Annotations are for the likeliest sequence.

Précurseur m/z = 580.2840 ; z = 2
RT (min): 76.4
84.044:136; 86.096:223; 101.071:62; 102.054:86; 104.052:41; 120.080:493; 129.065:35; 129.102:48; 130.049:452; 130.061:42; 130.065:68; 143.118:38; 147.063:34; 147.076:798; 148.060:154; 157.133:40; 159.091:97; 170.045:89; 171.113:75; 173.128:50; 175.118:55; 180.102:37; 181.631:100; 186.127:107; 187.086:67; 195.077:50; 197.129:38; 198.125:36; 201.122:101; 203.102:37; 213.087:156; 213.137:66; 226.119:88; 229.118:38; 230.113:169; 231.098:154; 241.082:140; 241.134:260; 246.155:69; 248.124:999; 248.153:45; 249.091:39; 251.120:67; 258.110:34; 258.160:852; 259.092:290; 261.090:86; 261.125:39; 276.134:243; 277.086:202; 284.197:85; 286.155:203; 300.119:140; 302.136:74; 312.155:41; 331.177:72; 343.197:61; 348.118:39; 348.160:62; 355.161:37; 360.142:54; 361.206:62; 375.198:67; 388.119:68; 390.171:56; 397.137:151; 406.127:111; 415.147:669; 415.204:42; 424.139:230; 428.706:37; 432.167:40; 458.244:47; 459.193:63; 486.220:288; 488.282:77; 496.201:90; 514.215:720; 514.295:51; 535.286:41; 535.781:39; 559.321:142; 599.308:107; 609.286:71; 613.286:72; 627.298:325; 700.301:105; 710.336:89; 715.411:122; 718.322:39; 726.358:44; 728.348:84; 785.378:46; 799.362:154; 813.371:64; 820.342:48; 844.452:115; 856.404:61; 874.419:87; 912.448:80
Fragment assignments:
m/z 147.076: y1 +Q
m/z 248.124: y2 +T
m/z 361.206: y3 +I
m/z 874.419: y8
m/z 286.155: b2 +WV
m/z 700.301: b6
m/z 799.362: b7 +V
m/z 912.448: b8 +I
m/z 129.065: y1-18
m/z 130.049: y1-17
m/z 230.113: y2-18
m/z 231.098: y2-17
m/z 343.197: y3-18
m/z 856.404: y8-18
m/z 258.160: a2
m/z 300.119: internal-PDS
m/z 302.136: internal-SDV
m/z 312.155: internal-VPD
m/z 415.147: internal-PDSD
m/z 514.215: internal-PDSDV
m/z 627.298: internal-PDSDVI
m/z 84.044: immonium Q-17
m/z 86.096: immonium L/I
m/z 101.071: immonium Q
m/z 159.091: immonium W
Assignment: WVPDSDVITQ (99%)
Modified residues: none
Share of listed intensity explained: 50%
Bond coverage: 5 of 9
Peptide ends: one end was not made by the enzyme

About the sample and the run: Species sampled: Arabidopsis thaliana. Conditions of this sample: genotype: DCS2 overexpression (YFP tag); treatment: immunoprecipitation bait DCS2 (YFP tag). Protease: trypsin. Acquired on Orbitrap Fusion with HCD.